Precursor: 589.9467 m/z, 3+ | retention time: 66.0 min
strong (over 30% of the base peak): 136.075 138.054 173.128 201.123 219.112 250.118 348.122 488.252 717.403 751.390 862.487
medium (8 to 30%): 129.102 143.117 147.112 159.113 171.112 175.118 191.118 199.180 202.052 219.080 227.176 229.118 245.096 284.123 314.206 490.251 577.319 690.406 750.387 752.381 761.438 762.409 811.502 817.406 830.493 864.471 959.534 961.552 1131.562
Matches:
1. NYDIMSNIDYYTKK | 60%
Neutral mass: 1766.818 Da
Annotation:
* 129.102 = y1-H2O+
* 136.075 = Imm-Y
* 147.112 = y1+
* 250.118 = a2+
* 817.406 = y6+
* 1131.562 = y9+

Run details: The sample was taken from Nasonia vitripennis. The enzyme used for digestion was trypsin. Mass spectrometer: Q Exactive HF.